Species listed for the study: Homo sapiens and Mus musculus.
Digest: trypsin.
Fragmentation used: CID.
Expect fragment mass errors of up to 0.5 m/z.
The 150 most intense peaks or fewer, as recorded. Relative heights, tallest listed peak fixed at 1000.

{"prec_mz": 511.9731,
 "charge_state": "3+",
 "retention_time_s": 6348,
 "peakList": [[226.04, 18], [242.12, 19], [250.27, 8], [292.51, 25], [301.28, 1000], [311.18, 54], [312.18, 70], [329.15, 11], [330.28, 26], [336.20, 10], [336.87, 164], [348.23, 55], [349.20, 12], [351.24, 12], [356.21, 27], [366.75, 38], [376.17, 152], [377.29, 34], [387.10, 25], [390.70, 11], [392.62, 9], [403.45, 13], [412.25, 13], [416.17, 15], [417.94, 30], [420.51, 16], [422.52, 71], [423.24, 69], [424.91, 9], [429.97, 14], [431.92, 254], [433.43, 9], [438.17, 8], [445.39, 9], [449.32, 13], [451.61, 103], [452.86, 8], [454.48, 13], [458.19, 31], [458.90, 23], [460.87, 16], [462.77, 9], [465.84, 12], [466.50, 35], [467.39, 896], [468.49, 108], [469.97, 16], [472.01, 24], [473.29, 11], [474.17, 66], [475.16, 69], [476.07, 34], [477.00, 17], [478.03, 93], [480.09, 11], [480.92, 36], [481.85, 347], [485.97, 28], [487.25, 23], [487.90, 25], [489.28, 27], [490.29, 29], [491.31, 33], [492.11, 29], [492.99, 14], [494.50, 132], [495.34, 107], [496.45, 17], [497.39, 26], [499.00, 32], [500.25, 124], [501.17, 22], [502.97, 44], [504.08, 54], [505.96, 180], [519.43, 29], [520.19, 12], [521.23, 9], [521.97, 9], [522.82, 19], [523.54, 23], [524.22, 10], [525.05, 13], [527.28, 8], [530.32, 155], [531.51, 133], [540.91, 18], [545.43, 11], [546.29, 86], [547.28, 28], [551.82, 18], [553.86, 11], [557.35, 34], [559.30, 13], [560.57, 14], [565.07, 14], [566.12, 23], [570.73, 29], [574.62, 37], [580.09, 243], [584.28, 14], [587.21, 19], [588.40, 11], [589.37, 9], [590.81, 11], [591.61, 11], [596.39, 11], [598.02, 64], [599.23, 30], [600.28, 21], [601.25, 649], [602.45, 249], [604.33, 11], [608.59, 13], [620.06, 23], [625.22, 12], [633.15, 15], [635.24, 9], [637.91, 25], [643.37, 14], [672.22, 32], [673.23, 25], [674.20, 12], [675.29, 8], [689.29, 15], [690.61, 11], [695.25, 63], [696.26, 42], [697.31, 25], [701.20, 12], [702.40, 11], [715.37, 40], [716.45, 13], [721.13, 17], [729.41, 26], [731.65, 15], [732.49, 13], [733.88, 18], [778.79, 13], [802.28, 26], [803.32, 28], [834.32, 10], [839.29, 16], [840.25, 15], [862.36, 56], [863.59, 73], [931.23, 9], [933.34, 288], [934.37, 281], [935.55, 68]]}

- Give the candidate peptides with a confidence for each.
  (tmt)-SPLSTFAPQK(tmt)
Confidence: confident

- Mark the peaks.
  y3^2+ 301.28, b7^2+ 467.39, y3 601.25, b7 933.34, b6^2+ 431.92, b9^2+ 580.09, prec-18^3+ 505.96, y4^2+ 336.87, y1 376.17, b6 862.36, b5 715.37, y1 13C 377.29, y4 672.22, b5 13C 716.45

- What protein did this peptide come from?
  Protocadherin-9 (PCDH9, Q9HC56, Homo sapiens), residues 1156 to 1165 (not unique: other genes encoding it, 1).

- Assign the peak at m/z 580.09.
  m/z 580.09 is assigned as b9^2+, that is, the first 9 residues (SPLSTFAPQ), charge 2+.

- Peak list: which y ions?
  y1, y3 and y4.

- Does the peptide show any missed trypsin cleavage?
  No site was missed.